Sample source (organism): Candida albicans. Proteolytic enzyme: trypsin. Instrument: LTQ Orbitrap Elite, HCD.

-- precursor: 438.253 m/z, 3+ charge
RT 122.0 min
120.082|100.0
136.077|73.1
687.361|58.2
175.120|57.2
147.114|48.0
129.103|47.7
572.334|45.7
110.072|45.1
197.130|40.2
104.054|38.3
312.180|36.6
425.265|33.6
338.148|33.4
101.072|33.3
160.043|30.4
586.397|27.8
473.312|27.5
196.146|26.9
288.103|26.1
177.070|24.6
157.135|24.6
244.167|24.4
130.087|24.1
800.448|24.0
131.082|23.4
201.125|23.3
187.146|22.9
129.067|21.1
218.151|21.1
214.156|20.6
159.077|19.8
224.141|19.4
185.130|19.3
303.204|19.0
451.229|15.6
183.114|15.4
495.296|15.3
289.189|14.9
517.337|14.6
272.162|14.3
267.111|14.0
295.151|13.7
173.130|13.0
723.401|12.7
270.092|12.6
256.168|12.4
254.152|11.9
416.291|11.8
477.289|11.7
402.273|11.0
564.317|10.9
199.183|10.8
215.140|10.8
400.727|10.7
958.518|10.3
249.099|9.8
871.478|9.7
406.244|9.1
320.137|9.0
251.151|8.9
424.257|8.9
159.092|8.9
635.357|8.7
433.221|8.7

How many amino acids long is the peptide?
The peptide is 11 residues long.

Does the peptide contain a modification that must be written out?
No, there is none to report.

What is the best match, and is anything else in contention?
QLLSALDFLHR - 99%

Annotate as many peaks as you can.
101.072 a1; 110.072 imm(H); 120.082 imm(F); 175.120 y1; 214.156 a2; 224.141 b2-H2O; 254.152 internal-LSA-H2O; 272.162 internal-LSA; 295.151 y2-NH3; 312.180 y2; 400.727 y6 2+; 424.257 b4-H2O; 425.265 y3; 495.296 b5-H2O; 572.334 y4; 687.361 y5; 723.401 b7-H2O; 800.448 y6; 871.478 y7; 958.518 y8

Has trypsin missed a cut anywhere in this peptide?
The peptide contains none.